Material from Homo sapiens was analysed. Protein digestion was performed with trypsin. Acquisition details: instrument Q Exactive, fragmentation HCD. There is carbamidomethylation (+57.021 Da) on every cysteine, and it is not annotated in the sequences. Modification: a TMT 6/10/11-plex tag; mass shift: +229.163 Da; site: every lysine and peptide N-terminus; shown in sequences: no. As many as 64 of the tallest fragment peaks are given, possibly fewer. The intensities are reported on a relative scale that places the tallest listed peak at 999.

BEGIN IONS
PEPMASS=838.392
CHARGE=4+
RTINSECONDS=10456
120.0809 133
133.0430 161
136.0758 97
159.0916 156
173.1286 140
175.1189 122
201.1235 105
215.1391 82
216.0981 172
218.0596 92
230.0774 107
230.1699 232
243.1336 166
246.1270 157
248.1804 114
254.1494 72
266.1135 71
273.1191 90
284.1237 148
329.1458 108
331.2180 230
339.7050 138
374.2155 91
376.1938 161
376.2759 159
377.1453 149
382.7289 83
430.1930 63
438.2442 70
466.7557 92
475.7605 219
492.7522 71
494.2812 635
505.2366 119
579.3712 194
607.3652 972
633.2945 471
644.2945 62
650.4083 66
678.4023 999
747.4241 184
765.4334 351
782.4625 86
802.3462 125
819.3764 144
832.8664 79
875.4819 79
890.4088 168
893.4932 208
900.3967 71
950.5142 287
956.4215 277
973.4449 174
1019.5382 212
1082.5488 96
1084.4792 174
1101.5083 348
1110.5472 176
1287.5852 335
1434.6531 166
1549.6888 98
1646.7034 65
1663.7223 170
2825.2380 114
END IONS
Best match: TYIASQGCLEATVNDFWQM(ox)AWQENSR
Chance of being right: 0.99
Competing matches: none in contention
Modified residues: oxidation on M19 | Share of listed intensity explained: 78% | Bonds covered: 14 of 25 | From protein: Tyrosine-protein phosphatase non-receptor type 6 (PTPN6, P29350) | Protein positions: 320-345 | Organism: Homo sapiens | Observed mass: 3349.539 Da | Order not shown by the fragments: L9-M19, N24-S25
Marked peaks: 120.08 immonium F; 133.04 immonium C(cam); 136.08 immonium Y; 159.09 immonium W; 173.13 int TV-CO; 175.12 y1+; 201.12 int TV; 215.14 int LE-CO; 216.10 int SQ; 218.06 int GC; 230.08 int ND; 230.17 whole tag; 243.13 int LE; 273.12 int SQG; 329.15 int VND; 331.22 b1+; 376.19 y3+; 377.15 int NDF; 430.19 int TVND; 494.28 b2+; 505.24 y4+; 579.37 a3+; 607.37 b3+; 633.29 y5+; 650.41 a4+; 678.40 b4+; 747.42 b5-H2O+; 765.43 b5+; 802.35 y6-NH3+; 819.38 y6+; 875.48 b6-H2O+; 890.41 y7+; 893.49 b6+; 950.51 b7+; 973.44 y8-CH4SO+; 1082.55 a8+; 1101.51 y9-CH4SO+; 1110.55 b8+; 1287.59 y10-CH4SO+; 1434.65 y11-CH4SO+; 1549.69 y12-CH4SO+; 1663.72 y13-CH4SO+